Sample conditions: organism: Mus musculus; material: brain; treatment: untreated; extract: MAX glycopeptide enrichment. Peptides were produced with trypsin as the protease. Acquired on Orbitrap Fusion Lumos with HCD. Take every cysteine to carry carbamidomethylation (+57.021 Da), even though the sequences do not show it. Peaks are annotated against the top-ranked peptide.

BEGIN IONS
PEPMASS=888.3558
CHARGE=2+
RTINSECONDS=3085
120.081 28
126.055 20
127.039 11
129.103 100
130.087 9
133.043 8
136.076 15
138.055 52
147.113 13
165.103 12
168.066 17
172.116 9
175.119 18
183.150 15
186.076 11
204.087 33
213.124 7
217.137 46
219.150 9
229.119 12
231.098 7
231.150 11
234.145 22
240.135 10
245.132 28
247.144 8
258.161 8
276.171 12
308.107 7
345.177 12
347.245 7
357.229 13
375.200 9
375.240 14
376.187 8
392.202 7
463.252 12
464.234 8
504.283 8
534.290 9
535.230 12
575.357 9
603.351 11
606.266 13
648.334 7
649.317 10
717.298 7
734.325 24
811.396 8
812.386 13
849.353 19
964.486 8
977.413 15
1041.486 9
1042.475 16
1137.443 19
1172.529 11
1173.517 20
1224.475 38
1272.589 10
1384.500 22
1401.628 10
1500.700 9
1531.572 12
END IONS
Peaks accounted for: 175.119 = y(1), 375.200 = y(3), 535.230 = y(4), 606.266 = y(5), 734.325 = y(6), 849.353 = y(7), 977.413 = y(8), 1137.443 = y(9), 1224.475 = y(10), 1384.500 = y(11), 1531.572 = y(12), 245.132 = b(2), 392.202 = b(3), 717.298 = y(6)-NH3, 217.137 = a(2), 120.081 = immonium F, 133.043 = immonium C(cam)
Call: MLFCSCQDQACAER (99%)
Error: +4.2 ppm; Intensity explained: 33%; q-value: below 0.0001; Neutral mass: 1774.697 Da
Apparently also in the isolation window: KFVEVMTEYNATQSK (2+), giving 147.113 = y(1), 234.145 = y(2), 276.171 = b(2), 375.240 = b(3), 463.252 = y(4), 504.283 = b(4), 534.290 = y(5), 603.351 = b(5), 648.334 = y(6), 811.396 = y(7), 964.486 = b(8), 1041.486 = y(9), 1172.529 = y(10)